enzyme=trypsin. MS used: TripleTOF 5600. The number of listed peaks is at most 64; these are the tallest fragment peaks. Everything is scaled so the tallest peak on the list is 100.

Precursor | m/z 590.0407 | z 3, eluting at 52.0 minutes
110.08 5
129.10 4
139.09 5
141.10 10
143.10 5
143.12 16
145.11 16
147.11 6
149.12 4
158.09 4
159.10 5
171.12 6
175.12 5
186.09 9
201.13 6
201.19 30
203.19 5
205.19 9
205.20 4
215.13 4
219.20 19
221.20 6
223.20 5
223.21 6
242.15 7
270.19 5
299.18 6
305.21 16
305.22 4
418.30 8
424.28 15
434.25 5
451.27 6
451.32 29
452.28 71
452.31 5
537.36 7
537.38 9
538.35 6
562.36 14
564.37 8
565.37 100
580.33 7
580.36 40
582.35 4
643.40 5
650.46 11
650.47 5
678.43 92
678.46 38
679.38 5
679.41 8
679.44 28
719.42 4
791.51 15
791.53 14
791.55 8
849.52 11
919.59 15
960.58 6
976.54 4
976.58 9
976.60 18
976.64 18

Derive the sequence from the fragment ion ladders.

Precursor m/z 590.0407 at 3+ works out to 1767.100 Da neutral mass.

With water plus a proton (19.018) as the starting point, the y ladder from the C-terminus reads:
y1 451.32: +432.30 = K(+304.21)
y2 580.36: +129.04 = E
y? 849.52: +269.16 = a gap of unknown composition
Last y -> MH+ (whole peptide): 918.59 = a gap of unknown composition

b series read N-terminus first; origin at a proton (1.007):
b1 452.28: +451.27 = F with the terminal +304.21
b2 565.37: +113.09 = L/I
b3 678.46: +113.09 = L/I
b4 791.53: +113.07 = L/I
b5 919.59: +128.06 = Q
b6 976.60: +57.01 = G

The complement of y 580.36 lies 212.15 from b 976.60: possibly L/I + V

Putting the steps together: [+304.2054]-FLLLQG(212.15 Da)EK[+304.2054]. This is not a full sequence. Leu and Ile weigh the same, so both are written L.

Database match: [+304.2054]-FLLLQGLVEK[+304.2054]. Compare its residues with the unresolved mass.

212.15 Da is LV, whose residues add up to 212.152.
Whole peptide: calculated 1767.112 Da, measured 1767.100.

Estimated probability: 99%
Labelled peaks: 565.37: b2; 452.28: b1; 580.36: y2; 678.46: b3; 451.32: y1; 976.60: b6; 305.21: intact tag; 919.59: b5; 424.28: a1; 562.36: y2-H2O; 791.53: b4; 650.46: a3; 849.52: y5; 186.09: internal QG; 537.36: a2; 960.58: y6-NH3; 158.09: internal QG-CO